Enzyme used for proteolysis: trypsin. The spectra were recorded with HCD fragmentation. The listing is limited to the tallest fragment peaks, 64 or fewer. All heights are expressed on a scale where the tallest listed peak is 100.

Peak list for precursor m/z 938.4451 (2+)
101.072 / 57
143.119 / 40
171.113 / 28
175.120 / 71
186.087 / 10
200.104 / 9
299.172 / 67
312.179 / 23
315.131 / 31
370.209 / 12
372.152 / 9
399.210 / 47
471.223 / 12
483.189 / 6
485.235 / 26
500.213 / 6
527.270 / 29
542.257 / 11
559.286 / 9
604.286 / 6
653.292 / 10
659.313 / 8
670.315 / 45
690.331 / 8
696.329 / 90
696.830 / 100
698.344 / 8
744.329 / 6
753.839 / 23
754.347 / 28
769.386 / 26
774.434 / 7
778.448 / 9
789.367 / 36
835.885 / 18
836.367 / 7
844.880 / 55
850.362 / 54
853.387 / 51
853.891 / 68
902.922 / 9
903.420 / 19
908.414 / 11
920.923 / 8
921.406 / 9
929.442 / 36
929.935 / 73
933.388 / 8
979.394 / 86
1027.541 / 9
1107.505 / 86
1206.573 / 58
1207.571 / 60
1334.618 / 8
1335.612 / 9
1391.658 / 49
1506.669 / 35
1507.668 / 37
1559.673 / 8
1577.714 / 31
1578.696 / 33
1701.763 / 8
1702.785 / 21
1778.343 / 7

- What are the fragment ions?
  immonium Q (101.072) | a2 (143.119) | b2 (171.113) | y1 (175.120) | int(GQ) (186.087) | int(QA) (200.104) | b3 (299.172) | y2 (312.179) | int(QAD) (315.131) | b4 (370.209) | int(QADG) (372.152) | y3 (399.210) | b5 (485.235) | y4 (527.270) | b6 (542.257) | b7-NH3 (653.292) | y10-NH3++ (659.313) | b7 (670.315) | y5 (690.331) | y11++ (696.329) | y11++ 13C (696.830) | y12++ (753.839) | y12++ 13C (754.347) | b8 (769.386) | y13++ (789.367) | y14-NH3++ (844.880) | y6 (850.362) | y14++ (853.387) | y14++ 13C (853.891) | y15++ (902.922) | y15++ 13C (903.420) | precursor-H2O++ (929.442) | precursor-NH3++ (929.935) | y7 (979.394) | y8 (1107.505) | y9 (1206.573) | y9 13C (1207.571) | y10 (1334.618) | y10 13C (1335.612) | y11 (1391.658) | y12 (1506.669) | y12 13C (1507.668) | y13 (1577.714) | b15 (1701.763)

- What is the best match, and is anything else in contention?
  AVQADGQVKEC(cam)YQSHR
Conf.: near certain

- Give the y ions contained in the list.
  y1, y2, y3, y4, y5, y6, y7, y8, y9, y10, y11, y12, y13, y14 and y15.

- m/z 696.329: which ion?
  For m/z 696.329, the assignment is y11++: the last 11 residues (GQVKECYQSHR), charge 2+.